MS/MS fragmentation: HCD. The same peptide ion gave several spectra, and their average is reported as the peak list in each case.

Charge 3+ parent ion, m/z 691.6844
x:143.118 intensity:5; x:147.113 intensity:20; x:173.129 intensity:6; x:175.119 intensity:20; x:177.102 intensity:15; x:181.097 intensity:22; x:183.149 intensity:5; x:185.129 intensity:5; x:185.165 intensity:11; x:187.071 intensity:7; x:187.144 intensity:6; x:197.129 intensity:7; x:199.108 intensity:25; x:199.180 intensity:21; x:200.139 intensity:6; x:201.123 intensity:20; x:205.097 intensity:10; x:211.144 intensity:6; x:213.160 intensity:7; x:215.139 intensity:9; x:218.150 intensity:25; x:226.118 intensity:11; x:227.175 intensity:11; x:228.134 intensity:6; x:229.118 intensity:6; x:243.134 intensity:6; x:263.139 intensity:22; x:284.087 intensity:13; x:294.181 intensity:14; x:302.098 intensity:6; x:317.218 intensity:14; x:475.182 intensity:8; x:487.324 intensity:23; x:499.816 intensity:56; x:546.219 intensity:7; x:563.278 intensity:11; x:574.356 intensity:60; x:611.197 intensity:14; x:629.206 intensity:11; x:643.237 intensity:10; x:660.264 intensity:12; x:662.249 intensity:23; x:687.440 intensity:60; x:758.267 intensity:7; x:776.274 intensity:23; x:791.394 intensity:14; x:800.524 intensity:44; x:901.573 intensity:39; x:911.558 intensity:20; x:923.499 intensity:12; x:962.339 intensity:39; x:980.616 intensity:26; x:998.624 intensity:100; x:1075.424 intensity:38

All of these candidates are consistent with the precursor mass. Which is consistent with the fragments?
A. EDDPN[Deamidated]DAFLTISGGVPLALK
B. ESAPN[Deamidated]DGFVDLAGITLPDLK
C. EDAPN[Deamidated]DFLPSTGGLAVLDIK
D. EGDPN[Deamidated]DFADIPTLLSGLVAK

Best fit: D
The counts of b and y ions that match are 2 for A, 1 for B, 3 for C and 16 for D.

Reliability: confident
Marked peaks: 147.113 is y1, 218.150 is y2, 317.218 is y3, 487.324 is y5, 574.356 is y6, 687.440 is y7, 800.524 is y8, 901.573 is y9, 998.624 is y10, 499.816 is y10++, 187.071 is b2, 302.098 is b3, 629.206 is b6, 776.274 is b7, 962.339 is b9, 1075.424 is b10, 200.139 is y2-H2O, 201.123 is y2-NH3, 980.616 is y10-H2O, 284.087 is b3-H2O, 611.197 is b6-H2O, 758.267 is b7-H2O, 181.097 is int PT-H2O, 183.149 is int IP-CO, 185.165 is int LV-CO, 187.144 is int TL-CO, 197.129 is int TL-H2O, 199.108 is int PT, 199.180 is int LL-CO, 211.144 is int IP, 213.160 is int LV, 215.139 is int TL, 227.175 is int LL, 229.118 is int DI, 475.182 is int PN[Deamidated]DF, 546.219 is int PN[Deamidated]DFA